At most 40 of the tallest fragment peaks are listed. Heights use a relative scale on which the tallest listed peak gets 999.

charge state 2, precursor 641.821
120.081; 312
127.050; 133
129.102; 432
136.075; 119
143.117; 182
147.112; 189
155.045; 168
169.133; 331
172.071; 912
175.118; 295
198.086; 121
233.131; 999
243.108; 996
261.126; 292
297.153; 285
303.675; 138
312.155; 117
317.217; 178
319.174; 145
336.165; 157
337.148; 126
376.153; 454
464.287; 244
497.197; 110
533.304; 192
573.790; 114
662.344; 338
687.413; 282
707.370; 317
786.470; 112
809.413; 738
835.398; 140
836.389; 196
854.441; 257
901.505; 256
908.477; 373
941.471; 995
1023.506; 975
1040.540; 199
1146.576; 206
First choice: GNAVSFGE(cam)FGLK [medium, 75%]
Interpreted peaks:
ion	m/z
immonium F	120.081
y1-H2O	129.102
y1	147.112
b2-NH3	155.045
b2	172.071
b3	243.108
y3	317.217
y4	464.287
y6	707.370
y7	854.441
y8	941.471
y9-NH3	1023.506
y9	1040.540

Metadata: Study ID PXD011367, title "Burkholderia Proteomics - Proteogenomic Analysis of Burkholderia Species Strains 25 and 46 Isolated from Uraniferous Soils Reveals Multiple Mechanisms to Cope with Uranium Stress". Organism of origin: Burkholderia sp. H5.7(2011). The sample: strain: SRS-46; genome: SAMN08567954; material: cells; treatment: uranyl nitrate; dose: 1000 µM uranium; time: 1 day; medium: 4 M medium with 0.04% yeast extract. For digestion, trypsin was used. Instrument: Q Exactive.